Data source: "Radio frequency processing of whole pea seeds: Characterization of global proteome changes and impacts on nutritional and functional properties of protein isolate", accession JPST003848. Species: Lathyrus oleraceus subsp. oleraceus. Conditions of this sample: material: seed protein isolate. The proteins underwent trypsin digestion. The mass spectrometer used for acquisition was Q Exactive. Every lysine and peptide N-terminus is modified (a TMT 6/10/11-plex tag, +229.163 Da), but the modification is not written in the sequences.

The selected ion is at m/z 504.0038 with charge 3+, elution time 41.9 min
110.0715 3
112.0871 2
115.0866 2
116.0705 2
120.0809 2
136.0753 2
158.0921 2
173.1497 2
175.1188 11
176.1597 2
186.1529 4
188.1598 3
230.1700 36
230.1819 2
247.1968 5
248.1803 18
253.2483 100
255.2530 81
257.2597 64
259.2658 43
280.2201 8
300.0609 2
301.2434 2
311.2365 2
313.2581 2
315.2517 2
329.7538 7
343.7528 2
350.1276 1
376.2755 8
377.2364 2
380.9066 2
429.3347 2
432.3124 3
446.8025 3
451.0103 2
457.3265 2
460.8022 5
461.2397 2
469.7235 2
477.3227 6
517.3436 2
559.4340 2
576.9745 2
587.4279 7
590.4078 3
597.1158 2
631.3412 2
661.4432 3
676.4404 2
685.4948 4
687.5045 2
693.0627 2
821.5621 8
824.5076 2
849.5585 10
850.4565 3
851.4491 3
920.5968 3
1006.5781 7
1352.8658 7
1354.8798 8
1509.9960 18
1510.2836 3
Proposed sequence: KVYALTK (prob. 0.90)
Modifications: only the fixed ones; Matched intensity: 21%; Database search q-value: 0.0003; Protein match: TATA element modulatory factor 1 TATA binding domain-containing protein (KIW84_058197, A0A9D4X370); Protein positions: 472-478; Organism: Pisum sativum; Residues whose order the peaks leave open: none
Fragment annotation: y1 376.2755; y2 477.3227; y3 590.4078; y4 661.4432; y5 824.5076; b1 587.4279; b2²⁺ 343.7528; b3 849.5585; b4 920.5968; b4²⁺ 460.8022; b5²⁺ 517.3436; a1 559.4340; a3 821.5621; p 1509.9960; imm Y 136.0753; whole tag 230.1700